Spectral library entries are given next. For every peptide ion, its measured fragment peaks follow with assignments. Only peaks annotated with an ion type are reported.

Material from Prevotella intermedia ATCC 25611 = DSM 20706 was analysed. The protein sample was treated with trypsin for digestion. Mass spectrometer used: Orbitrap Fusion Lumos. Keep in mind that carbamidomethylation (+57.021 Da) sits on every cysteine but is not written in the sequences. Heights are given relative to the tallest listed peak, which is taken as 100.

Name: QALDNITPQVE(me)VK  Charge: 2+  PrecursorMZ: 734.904
1269.704 / 14 <y11+>
1205.616 / 7 <b11-H2O+>
1156.622 / 24 <y10+>
1041.596 / 15 <y9+>
963.493 / 13 <b9-H2O+>
927.553 / 14 <y8+>
814.468 / 70 <y7+>
796.457 / 6 <y7-H2O+>
738.379 / 11 <b7-H2O+>
725.900 / 19 <p-H2O++>
713.420 / 100 <y6+>
638.317 / 13 <b6-NH3+>
637.333 / 8 <b6-H2O+>
567.315 / 17 <internal PQVE(me)V>
525.231 / 15 <b5-NH3+>
524.247 / 8 <b5-H2O+>
488.308 / 15 <y4+>
468.246 / 24 <internal PQVE(me)>
426.235 / 8 <internal NITP>
411.188 / 9 <b4-NH3+>
410.204 / 17 <b4-H2O+>
389.240 / 20 <y3+>
371.229 / 13 <y3-H2O+>
343.161 / 15 <internal LDN>
325.187 / 24 <internal PQV>
313.187 / 20 <b3+>
296.161 / 19 <b3-NH3+>
295.177 / 6 <b3-H2O+>
246.181 / 14 <y2+>
230.077 / 8 <internal DN>
229.118 / 11 <internal LD>
228.134 / 8 <internal NI>
226.119 / 27 <internal PQ>
215.139 / 10 <internal IT>
201.124 / 7 <internal LD-CO>
200.139 / 7 <internal NI-CO>
200.103 / 32 <b2+>
183.076 / 6 <b2-NH3+>
182.092 / 16 <b2-H2O+>
172.108 / 29 <a2+>
147.113 / 31 <y1+>
130.086 / 18 <y1-NH3+>
129.102 / 44 <y1-H2O+>
101.071 / 12 <a1+>
Match probability: 0.90

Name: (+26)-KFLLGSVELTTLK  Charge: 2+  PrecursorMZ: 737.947
1320.781 / 25 <y12+>
1173.708 / 45 <y11+>
1060.626 / 50 <y10+>
1013.602 / 15 <b9+>
947.541 / 54 <y9+>
900.518 / 27 <b8+>
890.521 / 11 <y8+>
883.494 / 11 <b8-NH3+>
729.436 / 50 <p-NH3++>
704.422 / 15 <y6+>
599.345 / 9 <b11-H2O++>
575.376 / 17 <y5+>
528.354 / 16 <b4+>
500.361 / 16 <a4+>
462.293 / 19 <y4+>
415.271 / 25 <b3+>
387.276 / 14 <a3+>
361.244 / 12 <y3+>
302.187 / 17 <b2+>
285.160 / 12 <b2-NH3+>
284.176 / 9 <b2-H2O+>
274.190 / 10 <a2+>
260.197 / 20 <y2+>
229.118 / 11 <internal VE>
215.139 / 12 <internal LT>
201.123 / 9 <internal VE-CO>
187.144 / 13 <internal LT-CO>
155.118 / 68 <b1+>
147.113 / 43 <y1+>
130.086 / 17 <y1-NH3+>
129.102 / 100 <y1-H2O+>
127.123 / 44 <a1+>
120.080 / 58 <imm. F>
102.055 / 10 <imm. E>
Match probability: 0.90

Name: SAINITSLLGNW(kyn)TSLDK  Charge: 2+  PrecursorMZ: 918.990
1565.812 / 20 <y14+>
1451.777 / 26 <y13+>
1338.692 / 80 <y12+>
1321.676 / 22 <y12-NH3+>
1256.670 / 15 <b12-H2O+>
1238.649 / 38 <y11+ iso1>
1237.644 / 34 <y11+>
1150.612 / 22 <y10+>
1037.527 / 88 <y9+>
924.442 / 100 <y8+>
867.419 / 12 <y7+>
753.377 / 23 <y6+>
563.303 / 36 <y5+>
499.287 / 39 <b5+>
471.292 / 12 <a5+>
462.257 / 37 <y4+>
386.204 / 57 <b4+>
368.194 / 27 <b4-H2O+>
329.183 / 21 <internal NIT>
311.171 / 12 <internal NIT-H2O>
272.161 / 38 <b3+>
262.140 / 31 <y2+>
254.150 / 11 <b3-H2O+>
244.166 / 9 <a3+>
228.134 / 92 <internal IN>
201.123 / 20 <internal SL>
200.140 / 30 <internal IN-CO>
183.113 / 16 <internal SL-H2O>
173.128 / 10 <internal SL-CO>
159.076 / 28 <b2+>
147.113 / 16 <y1+>
129.102 / 17 <y1-H2O+>
Match probability: 0.90